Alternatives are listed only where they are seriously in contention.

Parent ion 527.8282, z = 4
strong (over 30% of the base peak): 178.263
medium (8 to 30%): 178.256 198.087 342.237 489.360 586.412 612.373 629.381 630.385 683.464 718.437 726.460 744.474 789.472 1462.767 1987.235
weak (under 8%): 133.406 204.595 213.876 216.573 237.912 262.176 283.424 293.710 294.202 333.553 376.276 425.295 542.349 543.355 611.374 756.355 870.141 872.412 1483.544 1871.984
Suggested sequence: (tmt)-LFVEALGQIGPAPPLK(tmt) (highly likely, 90%)
Precursor mass error: +1.2 ppm; Share of listed intensity explained: 23%; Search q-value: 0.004
Fragment assignments: 376.276 (y_1+), 489.360 (y_2+), 586.412 (y_3+), 293.710 (y_3++), 683.464 (y_4+), 342.237 (y_4++), 718.437 (b_4+), 789.472 (b_5+)

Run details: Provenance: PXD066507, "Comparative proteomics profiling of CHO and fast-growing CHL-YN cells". Sample organism: Cricetulus griseus. The sample: tmt channels: CHO-K1-IgG cells, CHL-YN-IgG cells, lung tissue (triplicates); fraction: 23. Digest: trypsin. Mass spectrometer Orbitrap Fusion Lumos, fragmentation HCD.